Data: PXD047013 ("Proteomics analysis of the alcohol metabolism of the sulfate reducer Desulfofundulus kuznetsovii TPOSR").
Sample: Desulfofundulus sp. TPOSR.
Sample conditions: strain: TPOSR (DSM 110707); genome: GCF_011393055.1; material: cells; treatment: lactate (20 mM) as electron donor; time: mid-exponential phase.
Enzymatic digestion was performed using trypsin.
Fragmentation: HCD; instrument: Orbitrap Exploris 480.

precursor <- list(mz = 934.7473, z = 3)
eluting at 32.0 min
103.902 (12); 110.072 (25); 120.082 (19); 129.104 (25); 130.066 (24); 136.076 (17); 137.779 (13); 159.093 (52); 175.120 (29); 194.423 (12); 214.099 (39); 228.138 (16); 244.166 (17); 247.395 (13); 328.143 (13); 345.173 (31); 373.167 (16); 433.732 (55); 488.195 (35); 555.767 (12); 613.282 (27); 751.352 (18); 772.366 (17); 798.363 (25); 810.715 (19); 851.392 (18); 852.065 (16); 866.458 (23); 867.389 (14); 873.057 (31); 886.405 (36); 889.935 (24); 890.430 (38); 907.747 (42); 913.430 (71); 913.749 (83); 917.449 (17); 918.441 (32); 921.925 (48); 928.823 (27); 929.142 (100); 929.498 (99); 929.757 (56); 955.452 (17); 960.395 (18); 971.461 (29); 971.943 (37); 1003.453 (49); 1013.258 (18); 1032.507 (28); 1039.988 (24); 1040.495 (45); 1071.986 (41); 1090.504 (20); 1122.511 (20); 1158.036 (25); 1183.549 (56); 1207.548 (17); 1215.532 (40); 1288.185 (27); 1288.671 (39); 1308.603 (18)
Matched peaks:
175.120	y1+
866.458	y7+
433.732	y7++
555.767	y9++
613.282	y10++
886.405	y15++
921.925	y16++
1003.453	y17++
1071.986	y18++
1122.511	y19++
1158.036	y20++
1215.532	y21++
373.167	b2+
488.195	b3+
960.395	b7+
1207.548	y10-H2O+
971.461	y17-CH4SO++
1039.988	y18-CH4SO++
1090.504	y19-CH4SO++
1183.549	y21-CH4SO++
345.173	a2+
110.072	immonium H
120.082	immonium F
136.076	immonium Y
159.093	immonium W
1040.495	y18-CH4SO++ isotope
Candidate: WWDATHYALFNGDDEDSTTM(+15.99)VRR, 0.99
Calculated mass: 2801.2140 Da
Matched intensity: 42%
Neutral mass: 2801.220 Da